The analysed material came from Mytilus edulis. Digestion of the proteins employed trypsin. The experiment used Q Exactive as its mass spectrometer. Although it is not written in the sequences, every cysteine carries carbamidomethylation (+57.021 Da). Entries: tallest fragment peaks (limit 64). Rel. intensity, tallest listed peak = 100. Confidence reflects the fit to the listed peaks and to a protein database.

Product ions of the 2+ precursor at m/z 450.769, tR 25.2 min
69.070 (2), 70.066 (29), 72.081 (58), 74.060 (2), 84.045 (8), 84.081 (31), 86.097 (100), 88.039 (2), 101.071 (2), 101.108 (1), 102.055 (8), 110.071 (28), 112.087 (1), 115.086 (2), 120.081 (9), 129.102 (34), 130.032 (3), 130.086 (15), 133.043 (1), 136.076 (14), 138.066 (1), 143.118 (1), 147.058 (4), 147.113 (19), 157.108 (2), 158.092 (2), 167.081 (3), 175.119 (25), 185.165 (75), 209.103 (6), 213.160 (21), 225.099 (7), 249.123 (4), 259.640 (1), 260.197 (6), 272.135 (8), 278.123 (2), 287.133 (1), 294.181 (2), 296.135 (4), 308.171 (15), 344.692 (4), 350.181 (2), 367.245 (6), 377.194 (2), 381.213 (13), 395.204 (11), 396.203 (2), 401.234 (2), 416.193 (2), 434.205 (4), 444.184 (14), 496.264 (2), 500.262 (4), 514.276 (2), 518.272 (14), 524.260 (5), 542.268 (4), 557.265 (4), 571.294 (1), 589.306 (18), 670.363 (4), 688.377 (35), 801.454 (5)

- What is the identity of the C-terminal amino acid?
  Lysine, written K.

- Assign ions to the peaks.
  147.11 is y1, 294.18 is y2, 381.21 is y3, 518.27 is y4, 259.64 is y4++, 589.31 is y5, 688.38 is y6, 344.69 is y6++, 801.45 is y7, 401.23 is y7++, 213.16 is b2, 129.10 is y1-H2O, 130.09 is y1-NH3, 500.26 is y4-H2O, 571.29 is y5-H2O, 670.36 is y6-H2O, 185.17 is a2, 209.10 is internal AH, 225.10 is internal HS, 278.12 is internal AHS-H2O, 296.14 is internal AHS, 308.17 is internal VAH, 395.20 is internal VAHS, 72.08 is V immonium, 84.08 is K-NH3 immonium, 86.10 is L/I immonium, 101.11 is K immonium, 110.07 is H immonium, 120.08 is F immonium

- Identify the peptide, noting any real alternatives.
  VIVAHSFK (0.99)

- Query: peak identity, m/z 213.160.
  m/z 213.160 is labelled b2, which refers to the first 2 residues (VI), charge 1+.